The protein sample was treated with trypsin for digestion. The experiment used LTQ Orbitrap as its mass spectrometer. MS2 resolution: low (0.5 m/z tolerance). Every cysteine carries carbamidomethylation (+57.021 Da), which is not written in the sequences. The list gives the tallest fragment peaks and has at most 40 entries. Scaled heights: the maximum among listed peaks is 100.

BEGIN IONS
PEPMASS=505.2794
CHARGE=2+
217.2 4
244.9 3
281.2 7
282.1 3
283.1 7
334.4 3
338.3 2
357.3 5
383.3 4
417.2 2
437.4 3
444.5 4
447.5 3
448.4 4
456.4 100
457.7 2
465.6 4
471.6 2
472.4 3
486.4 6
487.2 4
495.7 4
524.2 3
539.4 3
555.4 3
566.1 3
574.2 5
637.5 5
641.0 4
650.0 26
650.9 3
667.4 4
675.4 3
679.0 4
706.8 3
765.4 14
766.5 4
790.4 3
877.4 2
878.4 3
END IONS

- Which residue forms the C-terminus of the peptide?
  The residue is lysine (K).

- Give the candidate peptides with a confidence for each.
  MLKLS[+79.9663]PIK [99%]

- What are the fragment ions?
  217.2 a_2, 357.3 y_3, 456.4 precursor-H3PO4^2, 486.4 b_4, 524.2 y_4, 539.4 y_5-H3PO4, 555.4 b_5-H3PO4, 667.4 y_6-H3PO4, 765.4 y_6, 766.5 y_6 iso1, 878.4 y_7

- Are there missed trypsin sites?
  Yes; the enzyme missed 1, after K3.

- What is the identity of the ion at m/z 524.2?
  At m/z 524.2: y_4, corresponding to the last 4 residues (SPIK), charge 1+.

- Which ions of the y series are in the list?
  y3, y4, y6 and y7.